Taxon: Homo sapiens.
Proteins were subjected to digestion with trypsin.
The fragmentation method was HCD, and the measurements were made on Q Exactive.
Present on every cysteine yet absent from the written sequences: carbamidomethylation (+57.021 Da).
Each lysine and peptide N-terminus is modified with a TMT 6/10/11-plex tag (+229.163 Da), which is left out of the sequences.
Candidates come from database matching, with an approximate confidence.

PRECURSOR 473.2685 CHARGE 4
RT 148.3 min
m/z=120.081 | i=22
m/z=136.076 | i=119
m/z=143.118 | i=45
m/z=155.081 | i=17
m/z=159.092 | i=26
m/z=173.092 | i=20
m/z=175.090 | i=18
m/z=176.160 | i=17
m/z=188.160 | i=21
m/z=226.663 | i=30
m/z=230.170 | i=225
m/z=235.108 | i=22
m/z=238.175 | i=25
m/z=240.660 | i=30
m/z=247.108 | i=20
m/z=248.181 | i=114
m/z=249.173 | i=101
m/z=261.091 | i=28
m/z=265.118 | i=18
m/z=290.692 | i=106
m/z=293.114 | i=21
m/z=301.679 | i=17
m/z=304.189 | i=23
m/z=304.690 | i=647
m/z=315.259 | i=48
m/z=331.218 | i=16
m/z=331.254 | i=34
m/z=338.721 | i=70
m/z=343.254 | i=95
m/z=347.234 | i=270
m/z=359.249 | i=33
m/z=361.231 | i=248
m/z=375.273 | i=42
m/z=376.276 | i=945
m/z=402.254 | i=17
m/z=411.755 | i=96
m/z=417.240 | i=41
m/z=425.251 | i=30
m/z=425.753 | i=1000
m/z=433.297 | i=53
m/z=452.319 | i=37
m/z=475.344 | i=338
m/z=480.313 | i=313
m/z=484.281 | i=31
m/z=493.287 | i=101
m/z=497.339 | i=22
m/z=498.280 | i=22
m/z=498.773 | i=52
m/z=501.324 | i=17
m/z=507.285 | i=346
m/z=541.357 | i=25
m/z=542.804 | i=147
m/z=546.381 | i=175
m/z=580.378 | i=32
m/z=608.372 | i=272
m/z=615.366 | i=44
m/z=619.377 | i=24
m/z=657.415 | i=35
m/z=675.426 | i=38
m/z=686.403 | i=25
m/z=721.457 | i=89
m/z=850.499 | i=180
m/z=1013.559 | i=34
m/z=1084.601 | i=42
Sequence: IHQIEYAMEAVK - confident, 99%
Modifications: only the fixed ones
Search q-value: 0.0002
Measured neutral mass: 1889.045 Da
Order taken from the database: none
Assignments: 425.753 b5++ | 376.276 y1 | 304.690 b3++ | 507.285 b6++ | 475.344 y2 | 480.313 b2 | 608.372 b3 | 361.231 b4++ | 230.170 tag ion | 850.499 b5 | 546.381 y3 | 542.804 b7++ | 136.076 immonium Y | 343.254 b1 | 721.457 b4 | 498.773 b6-NH3++ | 315.259 a1 | 1084.601 b7 | 417.240 b5-NH3++ | 675.426 y4 | 452.319 a2 | 657.415 y4-H2O | 1013.559 b6 | 359.249 y1-NH3 | 580.378 a3 | 240.660 b2++ | 261.091 internal ME | 238.175 y2++ | 498.280 b6-H2O++ | 235.108 internal YA | 293.114 internal EY | 265.118 internal EY-CO